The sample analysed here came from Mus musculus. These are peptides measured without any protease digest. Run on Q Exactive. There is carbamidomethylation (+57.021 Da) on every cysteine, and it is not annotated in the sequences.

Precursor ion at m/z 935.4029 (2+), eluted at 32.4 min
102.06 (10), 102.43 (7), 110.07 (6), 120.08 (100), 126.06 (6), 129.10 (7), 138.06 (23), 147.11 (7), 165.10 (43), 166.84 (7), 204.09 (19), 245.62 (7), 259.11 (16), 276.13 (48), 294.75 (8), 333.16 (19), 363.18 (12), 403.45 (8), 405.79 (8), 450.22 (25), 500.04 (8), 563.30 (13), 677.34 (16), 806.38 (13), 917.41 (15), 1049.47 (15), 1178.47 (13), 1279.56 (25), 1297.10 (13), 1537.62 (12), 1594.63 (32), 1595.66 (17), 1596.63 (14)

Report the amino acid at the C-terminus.
K = lysine.

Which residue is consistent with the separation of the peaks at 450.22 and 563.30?
A difference of 113.08 is observed; it matches leucine or isoleucine (L/I), residue mass 113.08.

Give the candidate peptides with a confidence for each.
* FQGEETENEENLSSEK (confidence 0.99)

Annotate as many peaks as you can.
120.08	immonium F
276.13	b2+
1594.63	b14+
450.22	y4+
1279.56	y11+
333.16	b3+
677.34	y6+
259.11	b2-NH3+
917.41	y8-H2O+
1049.47	y9+
806.38	y7+
563.30	y5+
363.18	y3+
1537.62	y13+
102.06	immonium E
129.10	y1-H2O+
147.11	y1+

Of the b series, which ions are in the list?
b2, b3 and b14.